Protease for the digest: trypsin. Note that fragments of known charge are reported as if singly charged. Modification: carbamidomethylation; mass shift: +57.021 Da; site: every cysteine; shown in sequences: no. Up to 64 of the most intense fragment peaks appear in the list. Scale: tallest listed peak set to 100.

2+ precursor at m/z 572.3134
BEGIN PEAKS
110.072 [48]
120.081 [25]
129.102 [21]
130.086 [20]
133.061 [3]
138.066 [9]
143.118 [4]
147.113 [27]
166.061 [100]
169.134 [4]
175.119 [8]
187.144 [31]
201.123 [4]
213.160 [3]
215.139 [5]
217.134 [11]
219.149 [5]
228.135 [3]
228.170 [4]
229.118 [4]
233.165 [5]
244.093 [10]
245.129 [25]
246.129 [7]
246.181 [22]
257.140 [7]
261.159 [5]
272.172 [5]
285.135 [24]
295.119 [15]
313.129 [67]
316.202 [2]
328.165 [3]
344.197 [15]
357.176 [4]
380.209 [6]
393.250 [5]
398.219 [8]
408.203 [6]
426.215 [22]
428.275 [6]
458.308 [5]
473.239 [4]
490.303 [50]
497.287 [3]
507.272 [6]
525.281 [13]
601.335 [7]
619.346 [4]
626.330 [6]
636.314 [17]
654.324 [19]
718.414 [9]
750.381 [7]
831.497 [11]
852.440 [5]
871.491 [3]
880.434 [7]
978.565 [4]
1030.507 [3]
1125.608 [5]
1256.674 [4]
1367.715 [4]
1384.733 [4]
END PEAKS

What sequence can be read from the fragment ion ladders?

In neutral form, the 2+ precursor at m/z 572.3134 has a mass of 1142.612 Da.

The y series is read from the C-terminus and starts from water plus a proton (19.018):
y1 147.113: +128.095 = K
y2 246.181: +99.068 = V
y3 393.250: +147.069 = F
y4 490.303: +97.053 = P
y5 619.346: +129.043 = E
y6 718.414: +99.068 = V
y7 831.497: +113.083 = L/I
y8 978.565: +147.068 = F
Subtracting the last y ion from MH+: 165.05 = H with the terminal +27.99

b series, read from the N-terminus, starting from a proton (1.007):
b1 166.061: +165.054 = H with the terminal +27.99
b2 313.129: +147.068 = F
b3 426.215: +113.086 = L/I
b4 525.281: +99.066 = V
b5 654.324: +129.043 = E

We match the spectrum to [Formyl]-HFIVEPFVK, calculated mass 1142.612 Da. The steps do not tell L from I, so the letters chosen there are not shown by the ladders.

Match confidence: 90%
Peak identities: b1 166.061 | b2 313.129 | y4 490.303 | Imm-H 110.072 | y1 147.113 | Imm-F 120.081 | internal-PF 245.129 | a2 285.135 | y2 246.181 | b3 426.215 | y1-H2O 129.102 | y1-NH3 130.086 | b5 654.324 | b5-H2O 636.314 | internal-PFV 344.197 | b2-H2O 295.119 | b4 525.281 | internal-PF-CO 217.134 | y7 831.497 | a1 138.066 | y6 718.414 | a3 398.219 | y5-H2O 601.335 | b7-H2O 880.434 | a5 626.330 | b3-H2O 408.203 | b4-H2O 507.272 | y3 393.250 | internal-FI 261.159 | internal-FI-CO 233.165 | y8 978.565 | internal-VE 229.118 | internal-VE-CO 201.123 | y5 619.346 | internal-VEPF 473.239 | y2-H2O 228.170 | internal-IV 213.160 | a4 497.287